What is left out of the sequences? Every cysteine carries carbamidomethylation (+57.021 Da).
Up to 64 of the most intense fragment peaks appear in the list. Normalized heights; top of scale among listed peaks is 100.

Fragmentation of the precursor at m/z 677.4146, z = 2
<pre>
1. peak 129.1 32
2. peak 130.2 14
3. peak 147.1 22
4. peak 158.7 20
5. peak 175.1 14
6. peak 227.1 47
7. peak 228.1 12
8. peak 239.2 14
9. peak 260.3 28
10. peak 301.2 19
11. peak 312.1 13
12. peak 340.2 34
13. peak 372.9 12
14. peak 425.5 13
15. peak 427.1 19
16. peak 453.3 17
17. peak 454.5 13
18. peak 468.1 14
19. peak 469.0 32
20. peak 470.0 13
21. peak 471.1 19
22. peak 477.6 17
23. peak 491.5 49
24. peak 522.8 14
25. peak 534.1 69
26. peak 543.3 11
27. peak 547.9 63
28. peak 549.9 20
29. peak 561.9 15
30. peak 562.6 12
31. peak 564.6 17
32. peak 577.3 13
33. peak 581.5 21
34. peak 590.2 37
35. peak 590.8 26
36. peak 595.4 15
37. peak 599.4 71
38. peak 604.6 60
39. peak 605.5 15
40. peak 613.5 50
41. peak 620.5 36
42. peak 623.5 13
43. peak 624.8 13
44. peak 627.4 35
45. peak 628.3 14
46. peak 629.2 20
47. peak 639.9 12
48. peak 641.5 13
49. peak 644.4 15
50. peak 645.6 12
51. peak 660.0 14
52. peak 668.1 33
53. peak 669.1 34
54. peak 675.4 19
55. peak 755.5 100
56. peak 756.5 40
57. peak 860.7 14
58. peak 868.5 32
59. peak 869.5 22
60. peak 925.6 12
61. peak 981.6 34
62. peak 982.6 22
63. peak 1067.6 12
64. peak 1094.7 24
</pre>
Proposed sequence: VRNTGVKPEILK
Reliability: confident
Modified residues: none
Theoretical neutral mass: 1352.8140 Da
Precursor mass error: +0.5 ppm
Explained intensity: 42%
Cleavages seen: 6 of 11
Order not shown by the fragments: V1-R2, N3-V6, P8-E9
Peaks accounted for:
129.1,y1-H2O
147.1,y1
239.2,b2-NH3
260.3,y2
453.3,b4-H2O
491.5,b9 2+
547.9,b10 2+
549.9,y10 2+
599.4,y5
604.6,b11 2+
627.4,b6
628.3,b6 iso1
668.1,p-H2O 2+
755.5,b7
756.5,b7 iso1
981.6,b9
982.6,b9 iso1
1094.7,b10

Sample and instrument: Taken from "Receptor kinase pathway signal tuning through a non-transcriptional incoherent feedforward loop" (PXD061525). Source species: Arabidopsis thaliana. For digestion, trypsin was used. Instrument of acquisition: Orbitrap Fusion. Fragment tolerance: 0.5 m/z.